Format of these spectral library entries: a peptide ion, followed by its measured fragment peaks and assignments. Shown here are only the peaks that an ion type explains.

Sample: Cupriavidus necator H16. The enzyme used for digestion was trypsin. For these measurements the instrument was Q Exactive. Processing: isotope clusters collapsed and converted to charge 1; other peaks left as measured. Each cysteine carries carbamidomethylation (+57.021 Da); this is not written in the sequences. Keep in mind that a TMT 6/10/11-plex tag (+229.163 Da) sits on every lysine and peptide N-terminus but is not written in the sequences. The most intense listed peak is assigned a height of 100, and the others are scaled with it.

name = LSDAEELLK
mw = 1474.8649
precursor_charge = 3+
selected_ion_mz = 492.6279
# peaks
[102.056,35] E immonium,[201.088,4] AE internal,[230.171,55] tag ion,[241.084,5] EE-18 internal,[245.186,2] y2^2+,[259.095,3] EE internal,[315.261,7] a1,[343.256,16] b1
[359.251,3] y1-17,[376.277,100] y1,[430.288,7] b2,[489.362,69] y2,[545.315,52] b3,[588.360,2] a4,[602.447,15] y3,[616.353,31] b4
[713.477,2] y4-18,[717.399,10] a5,[731.489,3] y4,[745.395,43] b5,[846.441,13] a6,[874.438,49] b6,[987.522,4] b7
Estimated probability: 0.99